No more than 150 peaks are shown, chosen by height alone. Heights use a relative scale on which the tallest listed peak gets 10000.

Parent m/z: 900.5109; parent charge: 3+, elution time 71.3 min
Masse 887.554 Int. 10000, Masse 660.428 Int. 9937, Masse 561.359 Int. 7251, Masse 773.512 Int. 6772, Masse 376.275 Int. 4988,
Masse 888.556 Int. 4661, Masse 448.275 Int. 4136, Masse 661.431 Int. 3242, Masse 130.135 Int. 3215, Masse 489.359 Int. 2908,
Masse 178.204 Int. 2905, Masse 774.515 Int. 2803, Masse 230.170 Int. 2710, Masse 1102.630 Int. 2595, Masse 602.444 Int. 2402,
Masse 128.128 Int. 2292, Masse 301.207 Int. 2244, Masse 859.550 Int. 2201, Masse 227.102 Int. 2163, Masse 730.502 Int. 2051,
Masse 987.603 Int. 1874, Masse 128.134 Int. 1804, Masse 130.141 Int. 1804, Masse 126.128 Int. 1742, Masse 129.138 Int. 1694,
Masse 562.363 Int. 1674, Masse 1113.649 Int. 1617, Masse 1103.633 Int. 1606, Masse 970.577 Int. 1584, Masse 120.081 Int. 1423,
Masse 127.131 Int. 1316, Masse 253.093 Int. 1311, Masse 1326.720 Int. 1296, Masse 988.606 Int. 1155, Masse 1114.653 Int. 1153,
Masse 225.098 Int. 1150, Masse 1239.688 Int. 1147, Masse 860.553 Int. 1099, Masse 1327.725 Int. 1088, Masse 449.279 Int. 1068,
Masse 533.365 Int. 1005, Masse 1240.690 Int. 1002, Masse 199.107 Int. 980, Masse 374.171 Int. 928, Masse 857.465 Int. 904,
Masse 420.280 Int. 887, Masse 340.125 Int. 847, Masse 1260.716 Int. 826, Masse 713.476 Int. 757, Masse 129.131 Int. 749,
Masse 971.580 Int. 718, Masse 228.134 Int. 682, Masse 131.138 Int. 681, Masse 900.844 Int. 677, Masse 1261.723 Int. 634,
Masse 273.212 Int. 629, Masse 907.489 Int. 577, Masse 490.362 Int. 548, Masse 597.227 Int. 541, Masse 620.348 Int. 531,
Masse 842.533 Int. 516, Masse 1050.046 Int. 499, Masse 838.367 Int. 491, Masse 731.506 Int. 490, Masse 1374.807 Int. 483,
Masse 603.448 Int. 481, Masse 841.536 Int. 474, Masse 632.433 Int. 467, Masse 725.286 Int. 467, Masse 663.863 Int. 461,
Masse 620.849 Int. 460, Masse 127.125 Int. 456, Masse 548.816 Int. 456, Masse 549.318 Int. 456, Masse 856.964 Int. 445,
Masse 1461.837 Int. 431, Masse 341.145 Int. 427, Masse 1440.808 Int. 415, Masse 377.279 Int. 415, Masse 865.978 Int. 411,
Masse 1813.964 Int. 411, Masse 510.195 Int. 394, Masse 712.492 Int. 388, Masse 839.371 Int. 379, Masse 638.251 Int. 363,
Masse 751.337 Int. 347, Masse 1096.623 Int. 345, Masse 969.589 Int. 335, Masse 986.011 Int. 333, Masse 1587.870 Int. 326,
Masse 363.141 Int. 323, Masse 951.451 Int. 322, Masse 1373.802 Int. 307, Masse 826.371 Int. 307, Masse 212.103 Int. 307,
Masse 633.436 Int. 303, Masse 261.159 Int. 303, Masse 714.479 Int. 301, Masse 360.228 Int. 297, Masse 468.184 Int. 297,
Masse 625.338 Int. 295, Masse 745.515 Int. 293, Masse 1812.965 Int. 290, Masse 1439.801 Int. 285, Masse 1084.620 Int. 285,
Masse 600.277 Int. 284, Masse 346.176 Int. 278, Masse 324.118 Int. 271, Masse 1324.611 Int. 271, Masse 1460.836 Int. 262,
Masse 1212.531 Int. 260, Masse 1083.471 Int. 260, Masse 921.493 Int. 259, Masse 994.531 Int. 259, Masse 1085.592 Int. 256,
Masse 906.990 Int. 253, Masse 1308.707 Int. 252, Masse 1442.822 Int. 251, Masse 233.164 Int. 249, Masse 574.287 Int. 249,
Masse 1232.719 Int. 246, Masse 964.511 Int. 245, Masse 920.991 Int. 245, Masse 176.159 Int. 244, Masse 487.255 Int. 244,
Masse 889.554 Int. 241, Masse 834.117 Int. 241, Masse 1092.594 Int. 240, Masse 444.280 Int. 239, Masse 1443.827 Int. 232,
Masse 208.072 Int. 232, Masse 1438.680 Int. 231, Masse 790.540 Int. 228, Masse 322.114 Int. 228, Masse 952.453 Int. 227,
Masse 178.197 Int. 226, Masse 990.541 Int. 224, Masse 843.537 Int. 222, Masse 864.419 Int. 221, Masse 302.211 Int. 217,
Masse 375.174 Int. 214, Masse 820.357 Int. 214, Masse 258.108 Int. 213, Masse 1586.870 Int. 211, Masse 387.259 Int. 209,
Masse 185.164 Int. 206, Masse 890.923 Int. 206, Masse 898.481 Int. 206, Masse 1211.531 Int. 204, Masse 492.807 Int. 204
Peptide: [+229.1629]-AFIVLNPEFLSHDQEQLIK[+229.1629] (99%)
Mods: a TMT 6/10/11-plex tag on the N-terminus and a TMT 6/10/11-plex tag on K19; Elemental formula: C120[13C]8H201N27[15N]2O34; Theoretical neutral mass: 2698.5100 Da; Intensity explained: 89%; Backbone bonds with an ion: 17 of 18; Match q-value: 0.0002; Protein: Acyl-coenzyme A synthetase ACSM1, mitochondrial (Acsm1, Q91VA0); Residues: 509-527; Species: Mus musculus; Precursor neutral mass: 2698.511 Da; Order not fixed by the main ion series: P7-E8
Peak assignments: 887.554 b6; 660.428 b4; 561.359 b3; 773.512 b5; 376.275 y1; 888.556 b6 13C; 448.275 b2; 661.431 b4 13C; 130.135 reporter ion; 489.359 y2; 774.515 b5 13C; 230.170 cleaved tag; 1102.630 y7; 602.444 y3; 128.128 reporter ion; 301.207 b1; 859.550 y5; 227.102 internal PE; 730.502 y4; 987.603 y6; 128.134 reporter ion; 130.141 reporter ion; 126.128 reporter ion; 129.138 reporter ion; 562.363 b3 13C; 1113.649 b8; 1103.633 y7 13C; 970.577 y6-NH3; 120.081 imm(F); 127.131 reporter ion; 253.093 internal HD; 1326.720 y9; 988.606 y6 13C; 1114.653 b8 13C; 225.098 internal SH; 1239.688 y8; 860.553 y5 13C; 1327.725 y9 13C; 449.279 b2 13C; 533.365 a3; 1240.690 y8 13C; 199.107 internal PE-CO; 374.171 internal PEF; 857.465 b13++ 13C; 420.280 a2; 340.125 internal SHD; 1260.716 b9; 713.476 y4-NH3; 129.131 reporter ion; 971.580 y6-NH3 13C; 228.134 internal LN; 131.138 reporter ion; 1261.723 b9 13C; 273.212 a1; 490.362 y2 13C; 620.348 y8++; 731.506 y4 13C; 1374.807 b10 13C; 603.448 y3 13C; 841.536 y5-H2O; 632.433 a4; 663.863 y9++; 620.849 y8++ 13C; 127.125 reporter ion; 856.964 b13++; 1461.837 b11 13C; 341.145 internal NPE; 1440.808 y10 13C; 377.279 y1 13C; 1813.964 y13 13C; 510.195 internal HDQE; 712.492 y4-H2O; 1096.623 b8-NH3; 969.589 y6-H2O; 1587.870 y11 13C; 1373.802 b10; 212.103 internal NP; 633.436 a4 13C; 261.159 internal FI; 714.479 y4-NH3 13C; 360.228 internal FIV; 468.184 internal SHDQ; 745.515 a5; 1812.965 y13; 1439.801 y10; 1084.620 y7-H2O; 1460.836 b11; 921.493 b14++ 13C; 906.990 y13++; 1308.707 y9-H2O; 1442.822 b11-H2O; 233.164 internal FI-CO; 574.287 internal PEFLS; 1232.719 a9; 920.991 b14++; 487.255 internal PEFL; 889.554 b6 13C2; 1443.827 b11-H2O 13C; 322.114 internal SHD-H2O; 302.211 b1 13C; 375.174 internal PEF 13C; 258.108 internal QE; 1586.870 y11; 898.481 y13-NH3++

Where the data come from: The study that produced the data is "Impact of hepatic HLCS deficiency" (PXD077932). Organism of origin: Mus musculus. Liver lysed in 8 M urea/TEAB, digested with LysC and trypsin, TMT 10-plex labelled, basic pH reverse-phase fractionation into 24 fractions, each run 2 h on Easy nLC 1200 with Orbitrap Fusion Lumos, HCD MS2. Conditions of this sample: run type: fraction series; material: liver; genotype: Hlcs floxed; time: 24 h fasted; tmt mix: eGFP-injected control and iCre-injected Hlcs liver knockout; fraction: 12. The enzyme used for digestion was trypsin. Fragmentation by HCD; spectra measured on Orbitrap Fusion Lumos.